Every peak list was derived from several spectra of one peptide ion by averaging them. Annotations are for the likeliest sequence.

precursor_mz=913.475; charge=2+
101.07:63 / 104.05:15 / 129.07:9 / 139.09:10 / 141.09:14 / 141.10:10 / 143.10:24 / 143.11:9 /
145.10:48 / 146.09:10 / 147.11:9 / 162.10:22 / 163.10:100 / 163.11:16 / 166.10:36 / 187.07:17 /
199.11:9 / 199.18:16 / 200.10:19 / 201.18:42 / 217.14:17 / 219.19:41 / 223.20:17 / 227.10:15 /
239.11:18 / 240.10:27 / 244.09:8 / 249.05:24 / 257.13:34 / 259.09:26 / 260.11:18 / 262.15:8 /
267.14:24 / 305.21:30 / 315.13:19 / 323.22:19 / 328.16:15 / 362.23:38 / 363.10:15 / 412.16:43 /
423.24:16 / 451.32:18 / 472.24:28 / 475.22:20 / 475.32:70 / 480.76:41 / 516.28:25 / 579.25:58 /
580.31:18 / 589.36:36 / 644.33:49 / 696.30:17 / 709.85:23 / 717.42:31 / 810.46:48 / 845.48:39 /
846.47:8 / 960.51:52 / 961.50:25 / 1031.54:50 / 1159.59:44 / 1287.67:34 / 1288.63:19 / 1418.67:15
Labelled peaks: 362.23 is b(1) +[iTRAQ8plex]-G, 475.32 is b(2) +I, 589.36 is b(3) +N, 717.42 is b(4) +Q, 845.48 is b(5) +Q, 960.51 is b(6) +D, 1031.54 is b(7) +A, 1159.59 is b(8) +Q, 1287.67 is b(9) +Q, 1418.67 is b(10) +M, 315.13 is int QDA, 328.16 is int AQQ, 101.07 is imm. Q, 104.05 is imm. M, 305.21 is tag ion, 961.50 is b(6) isotope
Best candidate: [iTRAQ8plex]-GINQQDAQQMIIY
Reliability: 0.99
Calculated mass: 1824.9347 Da
Share of listed intensity explained: 33%
Bonds covered: 10 of 12
Residues whose order the peaks leave open: I11-Y13

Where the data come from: The sample was obtained from Escherichia coli. Dissociation method: HCD.